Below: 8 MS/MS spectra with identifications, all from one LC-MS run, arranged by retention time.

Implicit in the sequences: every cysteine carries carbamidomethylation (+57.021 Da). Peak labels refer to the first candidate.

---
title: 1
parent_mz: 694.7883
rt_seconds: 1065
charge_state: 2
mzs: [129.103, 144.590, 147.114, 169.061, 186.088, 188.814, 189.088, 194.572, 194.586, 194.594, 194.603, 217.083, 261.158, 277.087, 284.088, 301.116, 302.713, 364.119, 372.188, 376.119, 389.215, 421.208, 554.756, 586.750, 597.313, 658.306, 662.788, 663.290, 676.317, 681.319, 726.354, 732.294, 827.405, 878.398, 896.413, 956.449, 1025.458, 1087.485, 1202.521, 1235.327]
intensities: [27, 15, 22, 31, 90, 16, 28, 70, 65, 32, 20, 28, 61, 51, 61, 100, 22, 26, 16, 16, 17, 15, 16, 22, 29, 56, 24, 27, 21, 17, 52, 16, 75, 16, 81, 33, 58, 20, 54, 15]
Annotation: 147.114 = y(1) +K; 261.158 = y(2) +N; 389.215 = y(3) +Q; 597.313 = y(5) +AH; 726.354 = y(6) +E; 827.405 = y(7) +T; 956.449 = y(8) +E; 1087.485 = y(9) +M; 1202.521 = y(10) +D; 186.088 = b(2) +GQ; 301.116 = b(3) +D; 129.103 = y(1)-18; 372.188 = y(3)-17; 169.061 = b(2)-17; 284.088 = b(3)-17; 376.119 = internal DME
Ranked matches:
#1 GQDMETEAHQNK picked at isotope +1 [90%]

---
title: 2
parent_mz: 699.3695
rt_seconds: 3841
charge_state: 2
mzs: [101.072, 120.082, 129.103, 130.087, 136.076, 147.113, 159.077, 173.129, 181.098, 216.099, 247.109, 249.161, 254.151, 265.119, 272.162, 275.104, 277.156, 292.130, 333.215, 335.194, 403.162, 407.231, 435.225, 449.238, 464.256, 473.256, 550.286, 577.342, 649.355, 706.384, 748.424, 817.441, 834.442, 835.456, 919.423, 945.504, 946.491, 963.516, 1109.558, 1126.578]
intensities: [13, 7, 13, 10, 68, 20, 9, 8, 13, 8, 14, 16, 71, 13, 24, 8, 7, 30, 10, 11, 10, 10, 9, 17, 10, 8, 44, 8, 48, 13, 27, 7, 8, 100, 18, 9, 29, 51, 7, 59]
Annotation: 147.113 = y(1) +K; 335.194 = y(3) +TS; 449.238 = y(4) +N; 550.286 = y(5) +T; 649.355 = y(6) +V; 748.424 = y(7) +V; 835.456 = y(8) +S; 963.516 = y(9) +Q; 1126.578 = y(10) +Y; 159.077 = b(2) +AS; 272.162 = b(3) +I; 435.225 = b(4) +Y; 129.103 = y(1)-18; 130.087 = y(1)-17; 817.441 = y(8)-18; 945.504 = y(9)-18; 946.491 = y(9)-17; 473.256 = y(9)-18^2; 1109.558 = y(10)-17; 254.151 = b(3)-18; 407.231 = a(4); 216.099 = internal QS; 249.161 = internal IY-28; 277.156 = internal IY; 292.130 = internal YQ; 101.072 = imm(Q); 136.076 = imm(Y)
Ranked matches:
#1 ASIYQSVVTNTSK [99%]

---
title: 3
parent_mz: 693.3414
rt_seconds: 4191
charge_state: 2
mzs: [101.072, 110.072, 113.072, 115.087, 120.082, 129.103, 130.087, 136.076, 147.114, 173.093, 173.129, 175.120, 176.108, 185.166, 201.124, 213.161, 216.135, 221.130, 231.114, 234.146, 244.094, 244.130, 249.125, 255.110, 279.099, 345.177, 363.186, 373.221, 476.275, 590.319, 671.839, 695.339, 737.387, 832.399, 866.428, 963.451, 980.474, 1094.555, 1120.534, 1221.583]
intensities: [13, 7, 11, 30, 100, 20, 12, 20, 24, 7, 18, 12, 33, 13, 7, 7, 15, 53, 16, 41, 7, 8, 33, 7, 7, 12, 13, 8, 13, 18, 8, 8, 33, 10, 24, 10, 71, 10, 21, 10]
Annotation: 147.114 = y(1) +K; 234.146 = y(2) +S; 363.186 = y(3) +E; 476.275 = y(4) +L; 590.319 = y(5) +N; 737.387 = y(6) +F; 866.428 = y(7) +E; 980.474 = y(8) +N; 249.125 = b(2) +FT; 129.103 = y(1)-18; 130.087 = y(1)-17; 216.135 = y(2)-18; 345.177 = y(3)-18; 963.451 = y(8)-17; 1120.534 = y(9)-17; 1221.583 = y(10)-17; 231.114 = b(2)-18; 221.130 = a(2); 244.094 = internal NE; 120.082 = imm(F)
Ranked matches:
#1 FTR[Deamidated]NEFNLESK [99%]

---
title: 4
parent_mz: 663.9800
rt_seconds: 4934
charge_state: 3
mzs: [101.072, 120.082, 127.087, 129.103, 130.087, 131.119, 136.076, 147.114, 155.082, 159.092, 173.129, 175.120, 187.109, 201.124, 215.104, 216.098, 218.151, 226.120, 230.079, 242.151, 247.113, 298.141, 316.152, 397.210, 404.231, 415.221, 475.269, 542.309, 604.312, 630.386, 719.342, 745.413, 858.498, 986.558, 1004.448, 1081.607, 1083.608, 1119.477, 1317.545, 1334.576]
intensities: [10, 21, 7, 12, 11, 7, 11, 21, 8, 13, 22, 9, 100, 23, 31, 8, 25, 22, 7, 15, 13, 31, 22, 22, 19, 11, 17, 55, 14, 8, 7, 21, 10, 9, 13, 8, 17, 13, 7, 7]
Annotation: 147.114 = y(1) +K; 218.151 = y(2) +A; 404.231 = y(3) +W; 475.269 = y(4) +A; 604.312 = y(5) +E; 719.342 = y(6) +N[Deamidated]; 1004.448 = y(9) +GNN; 1119.477 = y(10) +D; 1334.576 = y(12) +NT; 215.104 = b(2) +DV; 316.152 = b(3) +T; 415.221 = b(4) +V; 129.103 = y(1)-18; 130.087 = y(1)-17; 201.124 = y(2)-17; 1317.545 = y(12)-17; 298.141 = b(3)-18; 397.210 = b(4)-18; 187.109 = a(2); 216.098 = internal NT; 230.079 = internal NN[Deamidated]; 242.151 = internal LQ; 101.072 = imm(Q); 159.092 = imm(W)
Ranked matches:
#1 DVTVLQNTDGNNN[Deamidated]EAWAK [90%]

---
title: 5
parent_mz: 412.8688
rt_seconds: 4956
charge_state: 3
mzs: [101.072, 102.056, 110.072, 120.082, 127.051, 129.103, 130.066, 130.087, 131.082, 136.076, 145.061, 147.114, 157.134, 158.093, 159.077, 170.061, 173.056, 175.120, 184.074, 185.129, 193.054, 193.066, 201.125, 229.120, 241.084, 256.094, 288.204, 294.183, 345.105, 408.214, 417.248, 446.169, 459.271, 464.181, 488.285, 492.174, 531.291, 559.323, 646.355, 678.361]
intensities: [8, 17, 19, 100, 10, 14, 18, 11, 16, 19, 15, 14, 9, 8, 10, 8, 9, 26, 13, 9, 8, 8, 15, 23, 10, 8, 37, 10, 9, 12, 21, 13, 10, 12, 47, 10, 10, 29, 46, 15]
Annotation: 175.120 = y(1) +R; 288.204 = y(2) +L; 417.248 = y(3) +E; 488.285 = y(4) +A; 559.323 = y(5) +A; 646.355 = y(6) +S; 173.056 = b(2) +DG; 345.105 = b(4) +N[Deamidated]G; 492.174 = b(5) +F; 158.093 = y(1)-17; 145.061 = a(2); 464.181 = a(5); 131.082 = internal SA-28; 159.077 = internal SA; 102.056 = imm(E); 120.082 = imm(F)
Ranked matches:
#1 DGN[Deamidated]GFVSAAELR [99%]

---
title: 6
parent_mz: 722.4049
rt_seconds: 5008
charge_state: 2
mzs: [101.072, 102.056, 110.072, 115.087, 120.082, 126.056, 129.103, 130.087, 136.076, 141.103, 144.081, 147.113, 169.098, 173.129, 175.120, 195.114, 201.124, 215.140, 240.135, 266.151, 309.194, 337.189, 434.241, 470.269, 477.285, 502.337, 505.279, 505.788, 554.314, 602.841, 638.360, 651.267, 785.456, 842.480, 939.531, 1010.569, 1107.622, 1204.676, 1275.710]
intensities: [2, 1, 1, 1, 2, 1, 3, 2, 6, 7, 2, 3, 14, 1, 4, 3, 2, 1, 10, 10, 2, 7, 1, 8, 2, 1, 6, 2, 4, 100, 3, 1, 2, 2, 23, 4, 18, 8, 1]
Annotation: 175.120 = y(1) +R; 502.337 = y(4) +LTL; 785.456 = y(7) +PGQ[Deamidated]; 842.480 = y(8) +G; 939.531 = y(9) +P; 470.269 = y(9)^2; 1010.569 = y(10) +A; 505.788 = y(10)^2; 1107.622 = y(11) +P; 554.314 = y(11)^2; 1204.676 = y(12) +P; 602.841 = y(12)^2; 1275.710 = y(13) +A; 638.360 = y(13)^2; 169.098 = b(2) +PA; 240.135 = b(3) +A; 337.189 = b(4) +P; 434.241 = b(5) +P; 505.279 = b(6) +A; 141.103 = a(2); 309.194 = a(4); 477.285 = a(6); 195.114 = internal PP; 215.140 = internal LT; 266.151 = internal APP
Ranked matches:
#1 PAAPPAPGPGQ[Deamidated]LTLR [99%]

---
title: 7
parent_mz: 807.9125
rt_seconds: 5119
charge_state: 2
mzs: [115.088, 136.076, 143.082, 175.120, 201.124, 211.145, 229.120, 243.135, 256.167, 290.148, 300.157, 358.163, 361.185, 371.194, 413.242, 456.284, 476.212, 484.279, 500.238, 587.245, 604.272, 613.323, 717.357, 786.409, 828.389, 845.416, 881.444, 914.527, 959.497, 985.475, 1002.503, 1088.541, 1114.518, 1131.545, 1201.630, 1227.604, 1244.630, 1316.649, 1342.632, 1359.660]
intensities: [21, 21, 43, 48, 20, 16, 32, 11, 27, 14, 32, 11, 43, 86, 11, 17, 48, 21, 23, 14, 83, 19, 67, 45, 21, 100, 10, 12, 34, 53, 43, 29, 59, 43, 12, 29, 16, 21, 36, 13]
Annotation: 175.120 = y(1) +R; 290.148 = y(2) +D; 361.185 = y(3) +A; 476.212 = y(4) +D; 604.272 = y(5) +Q; 717.357 = y(6) +I; 845.416 = y(7) +Q; 1002.503 = y(8) +R[Deamidated]; 1131.545 = y(9) +E; 1244.630 = y(10) +L; 1359.660 = y(11) +D; 143.082 = b(2) +AA; 256.167 = b(3) +L; 371.194 = b(4) +D; 484.279 = b(5) +L; 613.323 = b(6) +E; 587.245 = y(5)-17; 828.389 = y(7)-17; 985.475 = y(8)-17; 1114.518 = y(9)-17; 1227.604 = y(10)-17; 1342.632 = y(11)-17; 881.444 = b(8)-17; 115.088 = a(2); 456.284 = a(5); 201.124 = internal LD-28; 229.120 = internal LD; 243.135 = internal LE; 300.157 = internal ALD; 358.163 = internal DLE; 413.242 = internal ALDL
Ranked matches:
#1 AALDLER[Deamidated]QIQDADR [99%]

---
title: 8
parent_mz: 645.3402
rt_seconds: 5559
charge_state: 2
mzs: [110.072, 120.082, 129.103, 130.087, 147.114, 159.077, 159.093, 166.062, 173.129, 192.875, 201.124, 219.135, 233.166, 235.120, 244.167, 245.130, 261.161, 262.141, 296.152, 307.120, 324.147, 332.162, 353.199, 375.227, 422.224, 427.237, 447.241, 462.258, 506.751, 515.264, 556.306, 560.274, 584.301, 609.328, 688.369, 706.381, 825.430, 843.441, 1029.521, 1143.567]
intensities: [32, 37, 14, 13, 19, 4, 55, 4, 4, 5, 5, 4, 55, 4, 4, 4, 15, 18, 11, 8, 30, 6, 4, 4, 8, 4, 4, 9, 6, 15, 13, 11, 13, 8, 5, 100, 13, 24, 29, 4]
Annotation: 147.114 = y(1) +K; 262.141 = y(2) +D; 375.227 = y(3) +I; 462.258 = y(4) +S; 609.328 = y(5) +F; 706.381 = y(6) +P; 843.441 = y(7) +H; 422.224 = y(7)^2; 1029.521 = y(8) +W; 515.264 = y(8)^2; 261.161 = b(2) +FI; 447.241 = b(3) +W; 584.301 = b(4) +H; 1143.567 = b(9); 129.103 = y(1)-18; 130.087 = y(1)-17; 688.369 = y(6)-18; 825.430 = y(7)-18; 506.751 = y(8)-17^2; 233.166 = a(2); 556.306 = a(4); 173.129 = internal SI-28; 201.124 = internal SI; 235.120 = internal HP; 245.130 = internal PF; 296.152 = internal WH-28; 324.147 = internal WH; 332.162 = internal PFS; 560.274 = internal PFSID; 110.072 = imm(H); 120.082 = imm(F); 159.093 = imm(W)
Ranked matches:
#1 FIWHPFSIDK [99%]

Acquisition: The sample was prepared from Homo sapiens. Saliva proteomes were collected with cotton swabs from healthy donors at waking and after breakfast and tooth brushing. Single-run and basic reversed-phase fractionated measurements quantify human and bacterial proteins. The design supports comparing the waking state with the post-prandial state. Experimental condition: material: saliva; clinical group: healthy; fraction: 2. Proteins were subjected to digestion with trypsin. Fragmentation mode: HCD.